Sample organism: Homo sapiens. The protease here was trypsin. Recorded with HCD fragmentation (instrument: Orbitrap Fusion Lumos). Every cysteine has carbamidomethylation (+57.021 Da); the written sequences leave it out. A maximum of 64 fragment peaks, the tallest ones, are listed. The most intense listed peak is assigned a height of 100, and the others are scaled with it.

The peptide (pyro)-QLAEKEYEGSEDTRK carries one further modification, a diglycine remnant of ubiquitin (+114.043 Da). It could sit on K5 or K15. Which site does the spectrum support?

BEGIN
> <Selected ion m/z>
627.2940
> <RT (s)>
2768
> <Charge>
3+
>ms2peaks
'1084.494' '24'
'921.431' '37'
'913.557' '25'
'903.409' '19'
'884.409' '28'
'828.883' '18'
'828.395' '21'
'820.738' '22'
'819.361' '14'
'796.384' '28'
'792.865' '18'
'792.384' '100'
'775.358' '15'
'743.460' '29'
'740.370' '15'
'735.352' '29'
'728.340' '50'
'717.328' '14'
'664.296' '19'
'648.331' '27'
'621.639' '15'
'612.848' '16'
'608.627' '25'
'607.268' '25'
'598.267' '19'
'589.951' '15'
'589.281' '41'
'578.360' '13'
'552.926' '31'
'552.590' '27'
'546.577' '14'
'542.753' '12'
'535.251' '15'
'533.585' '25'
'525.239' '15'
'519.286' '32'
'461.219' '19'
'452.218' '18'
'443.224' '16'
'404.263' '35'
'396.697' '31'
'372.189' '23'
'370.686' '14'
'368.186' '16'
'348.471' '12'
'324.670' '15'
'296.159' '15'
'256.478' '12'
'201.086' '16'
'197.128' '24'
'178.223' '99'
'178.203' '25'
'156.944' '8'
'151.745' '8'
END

There is a fit between y3 at 404.263, y7 at 792.384 and y8 at 921.431 and K5, and none between y3 at 404.263, y7 at 792.384 and y8 at 921.431 and K15. Assigned site K5: (pyro)-QLAEK(gg)EYEGSEDTRK.

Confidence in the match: firm, 99%
Identified fragments:
| m/z | ion |
|---|---|
| 404.263 | y3 |
| 519.286 | y4 |
| 648.331 | y5 |
| 324.670 | y5(2+) |
| 368.186 | y6(2+) |
| 792.384 | y7 |
| 396.697 | y7(2+) |
| 921.431 | y8 |
| 461.219 | y8(2+) |
| 1084.494 | y9 |
| 542.753 | y9(2+) |
| 607.268 | y10(2+) |
| 728.340 | y11(2+) |
| 792.865 | y12(2+) |
| 552.590 | y13(3+) |
| 296.159 | b3 |
| 796.384 | b6 |
| 775.358 | y7-NH3 |
| 903.409 | y8-H2O |
| 452.218 | y8-H2O(2+) |
| 598.267 | y10-H2O(2+) |
| 197.128 | a2 |
| 201.086 | AE internal |
| 372.189 | EK(gg) internal |
| 443.224 | AEK(gg) internal |
| 535.251 | K(gg)EY internal |
| 664.296 | EK(gg)EY internal |
| 552.926 | y13(3+) M+1 |